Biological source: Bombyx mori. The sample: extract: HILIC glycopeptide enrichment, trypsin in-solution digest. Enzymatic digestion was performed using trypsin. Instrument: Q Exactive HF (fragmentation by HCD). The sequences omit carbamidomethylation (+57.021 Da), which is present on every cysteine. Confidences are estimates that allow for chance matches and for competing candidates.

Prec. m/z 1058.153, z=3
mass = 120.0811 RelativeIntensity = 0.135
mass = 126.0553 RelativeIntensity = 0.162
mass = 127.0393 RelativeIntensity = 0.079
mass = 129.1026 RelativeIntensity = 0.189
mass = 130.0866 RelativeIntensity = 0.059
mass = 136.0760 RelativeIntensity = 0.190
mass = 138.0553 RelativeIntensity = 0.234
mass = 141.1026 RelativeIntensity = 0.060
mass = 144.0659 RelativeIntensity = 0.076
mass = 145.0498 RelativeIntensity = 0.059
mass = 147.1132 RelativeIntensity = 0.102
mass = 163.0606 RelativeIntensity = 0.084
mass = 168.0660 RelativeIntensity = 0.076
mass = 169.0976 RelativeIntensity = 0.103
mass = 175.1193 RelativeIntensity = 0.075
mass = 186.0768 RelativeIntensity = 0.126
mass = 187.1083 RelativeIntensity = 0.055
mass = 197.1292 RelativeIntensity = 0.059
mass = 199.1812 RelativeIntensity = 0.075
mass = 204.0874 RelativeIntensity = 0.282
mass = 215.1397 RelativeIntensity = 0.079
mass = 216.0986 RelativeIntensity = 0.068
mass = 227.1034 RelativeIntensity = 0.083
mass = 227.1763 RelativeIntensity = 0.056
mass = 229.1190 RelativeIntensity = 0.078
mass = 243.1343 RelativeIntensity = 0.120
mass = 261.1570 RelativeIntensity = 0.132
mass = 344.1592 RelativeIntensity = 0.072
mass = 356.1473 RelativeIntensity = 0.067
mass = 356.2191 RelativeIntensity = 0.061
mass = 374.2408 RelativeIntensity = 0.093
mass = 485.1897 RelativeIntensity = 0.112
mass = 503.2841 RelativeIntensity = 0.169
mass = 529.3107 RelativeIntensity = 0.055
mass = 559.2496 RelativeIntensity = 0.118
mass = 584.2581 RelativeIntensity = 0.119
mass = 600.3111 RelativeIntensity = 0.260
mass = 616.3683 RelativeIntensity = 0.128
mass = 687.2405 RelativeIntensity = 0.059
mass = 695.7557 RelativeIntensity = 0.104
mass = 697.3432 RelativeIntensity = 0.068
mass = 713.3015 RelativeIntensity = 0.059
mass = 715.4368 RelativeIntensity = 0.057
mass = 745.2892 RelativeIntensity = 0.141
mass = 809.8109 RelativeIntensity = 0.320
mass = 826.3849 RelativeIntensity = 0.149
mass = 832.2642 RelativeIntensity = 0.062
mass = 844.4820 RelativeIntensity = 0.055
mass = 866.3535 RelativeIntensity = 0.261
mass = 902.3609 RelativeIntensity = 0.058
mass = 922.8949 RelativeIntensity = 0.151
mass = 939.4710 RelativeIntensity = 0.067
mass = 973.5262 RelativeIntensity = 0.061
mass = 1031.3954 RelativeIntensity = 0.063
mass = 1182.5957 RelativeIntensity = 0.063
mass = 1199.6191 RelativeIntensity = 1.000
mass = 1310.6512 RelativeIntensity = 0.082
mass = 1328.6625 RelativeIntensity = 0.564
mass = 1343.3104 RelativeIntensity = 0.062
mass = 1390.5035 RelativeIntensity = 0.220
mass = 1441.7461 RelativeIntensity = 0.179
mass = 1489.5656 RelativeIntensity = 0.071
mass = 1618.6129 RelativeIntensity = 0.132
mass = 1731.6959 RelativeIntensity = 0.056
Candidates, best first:
- TNQSQNNDEEDDVELIEPEEEVIELNK	99%
PTMs: none; Molecular formula: C130H206N34O58; Intensity explained: 59%; Order not shown by the fragments: T1-N2, S4-Q5, N6-D8, E9-D12, P18-E19
Interpreted peaks: 147.11 y1, 261.16 y2, 374.24 y3, 503.28 y4, 616.37 y5, 715.44 y6, 844.48 y7, 973.53 y8, 1199.62 y10, 600.31 y10++, 1328.66 y11, 1441.75 y12, 216.10 b2, 344.16 b3, 559.25 b5, 902.36 b8, 1390.50 b12, 1489.57 b13, 1618.61 b14, 1731.70 b15, 129.10 y1-H2O, 130.09 y1-NH3, 1182.60 y10-NH3, 1310.65 y11-H2O, 199.18 int(LI-CO), 215.14 int(EL-CO), 227.10 int(EP), 227.18 int(LI), 229.12 int(VE), 243.13 int(EL), 356.15 int(EPE), 356.22 int(ELI), 485.19 int(EPEE), 584.26 int(PEEEV), 697.34 int(PEEEVI)